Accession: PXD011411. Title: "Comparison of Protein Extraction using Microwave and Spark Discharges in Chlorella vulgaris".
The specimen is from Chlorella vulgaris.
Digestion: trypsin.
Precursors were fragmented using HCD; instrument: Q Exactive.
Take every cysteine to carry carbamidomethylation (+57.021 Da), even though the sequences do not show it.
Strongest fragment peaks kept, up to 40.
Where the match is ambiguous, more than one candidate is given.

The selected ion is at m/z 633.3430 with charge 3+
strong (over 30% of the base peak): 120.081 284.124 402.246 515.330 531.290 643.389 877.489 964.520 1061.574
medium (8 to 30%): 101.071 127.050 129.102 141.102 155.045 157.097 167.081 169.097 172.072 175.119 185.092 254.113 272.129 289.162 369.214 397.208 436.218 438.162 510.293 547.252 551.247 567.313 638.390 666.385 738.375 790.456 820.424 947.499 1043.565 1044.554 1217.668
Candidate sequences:
1. GNPADLLGVPSSFQILNR	99%
PTMs: none; Elemental formula: C84H136N24O26; Error: +0.7 ppm; From protein: Fibronectin type-III domain-containing protein (D9Q98_006320, A0A9D4TK77); Stretches of unproven order: G1-N2, P3-L7
Peak assignments:
- immonium Q, 101.07
- immonium F, 120.08
- internal GV-CO, 129.10
- internal PA-CO, 141.10
- b2-NH3, 155.05
- internal GV, 157.10
- internal PS-H2O, 167.08
- internal PA, 169.10
- b2, 172.07
- y1, 175.12
- internal PS, 185.09
- internal PAD, 284.12
- y2, 289.16
- internal PADL, 397.21
- y3, 402.25
- b5-NH3, 438.16
- internal PADLL, 510.29
- y4, 515.33
- y9(2+), 531.29
- internal PSSFQ, 547.25
- b6-NH3, 551.25
- internal PADLLG, 567.31
- y5, 643.39
- b8, 738.38
- y6, 790.46
- b9-NH3, 820.42
- y7, 877.49
- y8-NH3, 947.50
- y8, 964.52
- y9-H2O, 1043.57
- y9-NH3, 1044.55
- y9, 1061.57
- y11, 1217.67